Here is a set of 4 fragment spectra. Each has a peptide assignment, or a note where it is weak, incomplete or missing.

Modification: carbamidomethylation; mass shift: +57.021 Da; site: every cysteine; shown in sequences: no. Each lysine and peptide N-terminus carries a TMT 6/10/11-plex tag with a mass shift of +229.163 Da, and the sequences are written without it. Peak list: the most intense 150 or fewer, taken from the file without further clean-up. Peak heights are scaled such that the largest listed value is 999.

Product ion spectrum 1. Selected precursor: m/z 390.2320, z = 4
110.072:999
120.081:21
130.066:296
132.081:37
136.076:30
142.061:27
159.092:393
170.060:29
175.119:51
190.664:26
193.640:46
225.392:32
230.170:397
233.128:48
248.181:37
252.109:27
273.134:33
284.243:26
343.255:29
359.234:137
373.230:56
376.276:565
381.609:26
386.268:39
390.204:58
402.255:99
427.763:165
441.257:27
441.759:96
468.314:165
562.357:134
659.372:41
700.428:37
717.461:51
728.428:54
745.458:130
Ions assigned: 376.28 y1+, 562.36 y2+, 386.27 b1+, 193.64 b1++, 745.46 b4+, 373.23 b4++, 441.76 b5++, 659.37 y3-NH3+, 468.31 b2-NH3+, 728.43 b4-NH3+, 717.46 a4+, 252.11 int. HN, 110.07 H immonium, 136.08 Y immonium, 159.09 W immonium, 230.17 tag ion
Ranked matches:
1. RVPYHNWK - 85%

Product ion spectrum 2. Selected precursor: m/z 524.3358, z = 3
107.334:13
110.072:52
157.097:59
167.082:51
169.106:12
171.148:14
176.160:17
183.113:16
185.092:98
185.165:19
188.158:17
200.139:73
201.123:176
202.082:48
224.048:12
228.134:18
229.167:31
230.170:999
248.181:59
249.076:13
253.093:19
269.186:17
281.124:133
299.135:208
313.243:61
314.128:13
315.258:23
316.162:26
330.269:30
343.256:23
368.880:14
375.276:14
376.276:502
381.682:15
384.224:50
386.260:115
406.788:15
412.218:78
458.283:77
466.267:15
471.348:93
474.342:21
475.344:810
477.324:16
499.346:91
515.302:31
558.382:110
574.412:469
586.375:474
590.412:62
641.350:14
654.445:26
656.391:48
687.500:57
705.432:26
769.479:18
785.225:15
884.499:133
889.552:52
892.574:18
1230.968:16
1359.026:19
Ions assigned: no ion series assigned
Ranked matches: not identified

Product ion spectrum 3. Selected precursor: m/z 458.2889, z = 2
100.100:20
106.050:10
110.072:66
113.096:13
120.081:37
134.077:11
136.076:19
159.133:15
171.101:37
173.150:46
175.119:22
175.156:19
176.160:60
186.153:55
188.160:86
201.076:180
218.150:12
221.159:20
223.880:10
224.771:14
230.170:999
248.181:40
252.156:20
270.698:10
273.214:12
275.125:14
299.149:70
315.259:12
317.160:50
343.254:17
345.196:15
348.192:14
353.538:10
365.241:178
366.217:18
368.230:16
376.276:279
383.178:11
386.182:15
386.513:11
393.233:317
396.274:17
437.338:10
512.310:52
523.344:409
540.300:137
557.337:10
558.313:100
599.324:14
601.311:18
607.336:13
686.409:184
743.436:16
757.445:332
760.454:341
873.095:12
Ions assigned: no ion series assigned
Ranked matches: unassigned

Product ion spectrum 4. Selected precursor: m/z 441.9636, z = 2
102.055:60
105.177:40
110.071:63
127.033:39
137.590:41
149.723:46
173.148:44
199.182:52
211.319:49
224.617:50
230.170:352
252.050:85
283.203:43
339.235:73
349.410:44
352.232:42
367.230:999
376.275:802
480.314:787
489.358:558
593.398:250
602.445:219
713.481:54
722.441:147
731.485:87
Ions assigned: no ion series assigned
Ranked matches: none found

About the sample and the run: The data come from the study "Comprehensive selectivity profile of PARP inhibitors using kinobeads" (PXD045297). Sample: Homo sapiens. Digestion of the proteins employed trypsin.